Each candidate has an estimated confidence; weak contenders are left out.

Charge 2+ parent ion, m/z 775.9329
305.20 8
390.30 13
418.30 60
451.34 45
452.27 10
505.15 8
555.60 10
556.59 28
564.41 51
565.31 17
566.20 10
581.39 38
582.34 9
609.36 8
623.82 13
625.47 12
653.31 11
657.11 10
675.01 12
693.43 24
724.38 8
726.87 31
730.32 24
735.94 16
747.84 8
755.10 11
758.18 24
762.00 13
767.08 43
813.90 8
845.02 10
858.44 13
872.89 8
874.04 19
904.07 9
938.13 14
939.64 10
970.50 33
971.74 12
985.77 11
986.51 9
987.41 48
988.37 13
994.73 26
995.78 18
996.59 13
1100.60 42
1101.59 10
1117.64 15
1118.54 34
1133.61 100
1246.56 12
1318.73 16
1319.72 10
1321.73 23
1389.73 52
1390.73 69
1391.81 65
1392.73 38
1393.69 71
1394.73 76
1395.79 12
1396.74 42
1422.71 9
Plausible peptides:
1) [TMTpro]-LYC[Methylthio]QELK[TMTpro]: 0.99
Modified residues: a TMTpro tag on the N-terminus, methylthio (MMTS) blocking on C3 and a TMTpro tag on K7
Chemical formula: C57[13C]14H117N11[15N]4O18S2
Calculated monoisotopic mass: 1549.8494 Da
Explained intensity: 38%
Protein: Guanine nucleotide-binding protein-like 3 (GNL3, Q9BVP2)
Organism: Homo sapiens
Measured neutral mass: 1549.851 Da
Stretches of unproven order: none
Fragment matches: a1 390.30, b1 418.30, y1 451.34, y1 iso1 452.27, y2 564.41, y2 iso1 565.31, b2 581.39, b2 iso1 582.34, y3 693.43, b3 730.32, parent-H2O^2+ 767.08, b4 858.44, y5 970.50, b5 987.41, b5 iso1 988.37, b6 1100.60, b6 iso1 1101.59, y6 1133.61

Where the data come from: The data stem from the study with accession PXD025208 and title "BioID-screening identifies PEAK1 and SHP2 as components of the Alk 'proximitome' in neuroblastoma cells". Taxon: Homo sapiens. Recorded for this sample: strain: neuroblastoma cell line expressing inducible ALK-BirA*; material: cells; extract: streptavidin pull-down of biotinylated proteins. The enzyme used for digestion was trypsin. The fragmentation method was CID, and the measurements were made on Orbitrap Fusion Lumos. Fragment masses are of low resolution, good to about 0.5 m/z.